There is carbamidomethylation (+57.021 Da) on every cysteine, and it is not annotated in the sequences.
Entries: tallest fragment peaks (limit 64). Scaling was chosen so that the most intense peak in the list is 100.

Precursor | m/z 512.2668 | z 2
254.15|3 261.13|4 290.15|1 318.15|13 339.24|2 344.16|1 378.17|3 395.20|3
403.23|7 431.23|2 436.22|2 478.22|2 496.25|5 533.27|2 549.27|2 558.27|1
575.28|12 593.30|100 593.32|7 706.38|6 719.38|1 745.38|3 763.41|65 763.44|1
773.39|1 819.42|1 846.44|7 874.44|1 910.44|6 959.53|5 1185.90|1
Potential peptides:
1. LM[+15.9949]GLPTYGR (0.99)
Modifications: oxidation on M2
Elemental formula: C45H74N12O13S
Theoretical neutral mass: 1022.5219 Da
Matched intensity: 83%
From protein: Oviduct-specific glycoprotein (OVGP1, Q28042)
Residues: 254-262
Neutral mass: 1022.519 Da
Cleavage: one end was not made by the enzyme
Order taken from the database: Y7-R9
Peak identities:
593.30 → y5
763.41 → y7
318.15 → b3
846.44 → y8-CH4SO
403.23 → a4
706.38 → y6
910.44 → y8
496.25 → y4
261.13 → b2
378.17 → y3-NH3
395.20 → y3
254.15 → b3-CH4SO
431.23 → b4
290.15 → a3

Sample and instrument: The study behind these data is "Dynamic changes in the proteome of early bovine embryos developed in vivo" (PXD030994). Material from Bos taurus was analysed. The study follows proteome changes across preimplantation development of bovine embryos produced in vivo in superovulated, inseminated donor cows. Pools of embryos at successive stages (8-12 cell, morula, compact morula, blastocyst in these runs) were compared by label-free spectral counting, with pairwise comparisons between consecutive stages. Sample conditions: strain: Holstein (donor dams); material: pooled embryos; setting: developed in vivo; time: 8-12 cell stage. Digestion was done with trypsin. Mass spectrometer: timsTOF Pro.